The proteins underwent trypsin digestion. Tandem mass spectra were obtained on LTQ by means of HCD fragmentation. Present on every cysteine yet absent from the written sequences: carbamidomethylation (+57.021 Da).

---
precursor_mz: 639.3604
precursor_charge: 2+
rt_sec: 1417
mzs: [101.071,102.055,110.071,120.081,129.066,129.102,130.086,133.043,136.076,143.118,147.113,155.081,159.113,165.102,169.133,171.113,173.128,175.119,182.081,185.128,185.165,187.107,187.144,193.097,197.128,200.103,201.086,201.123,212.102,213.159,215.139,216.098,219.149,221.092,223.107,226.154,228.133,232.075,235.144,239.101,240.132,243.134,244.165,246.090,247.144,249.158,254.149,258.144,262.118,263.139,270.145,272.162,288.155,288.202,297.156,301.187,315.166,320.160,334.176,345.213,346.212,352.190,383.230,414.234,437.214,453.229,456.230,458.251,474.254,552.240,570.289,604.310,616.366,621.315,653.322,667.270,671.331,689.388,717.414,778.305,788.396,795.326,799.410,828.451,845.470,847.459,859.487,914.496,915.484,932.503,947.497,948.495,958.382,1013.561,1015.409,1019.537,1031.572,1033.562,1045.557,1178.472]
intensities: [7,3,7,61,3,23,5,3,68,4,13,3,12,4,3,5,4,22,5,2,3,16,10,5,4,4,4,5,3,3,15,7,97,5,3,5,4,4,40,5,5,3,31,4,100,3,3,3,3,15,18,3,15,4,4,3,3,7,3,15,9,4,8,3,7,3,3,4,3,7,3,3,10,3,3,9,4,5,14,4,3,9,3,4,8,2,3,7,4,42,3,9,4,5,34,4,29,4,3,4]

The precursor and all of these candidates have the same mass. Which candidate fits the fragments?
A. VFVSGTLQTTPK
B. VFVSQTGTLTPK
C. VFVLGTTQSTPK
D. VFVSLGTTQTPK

Answer: B
Matched b and y ions: 8 for A, 10 for B, 7 for C and 8 for D.

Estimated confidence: 0.99
Peak identities: 247.144 b2 | 219.149 a2 | 120.081 Imm-F | 932.503 y9 | 244.165 y2 | 1031.572 y10 | 129.102 y1-H2O | 187.107 int. VS | 345.213 y3 | 215.139 int. TL | 717.414 y7 | 147.113 y1 | 159.113 int. VS-CO | 187.144 int. TL-CO | 616.366 y6 | 346.212 b3 | 845.470 y8 | 101.071 Imm-Q | 914.496 y9-H2O | 216.098 int. SQ | 226.154 y2-H2O | 1013.561 y10-H2O | 130.086 y1-NH3 | 197.128 int. TL-H2O | 828.451 y8-NH3 | 297.156 int. VSQ-H2O | 414.234 y8-H2O^2+ | 315.166 int. VSQ | 272.162 int. GTL | 334.176 int. FVS | 254.149 int. GTL-H2O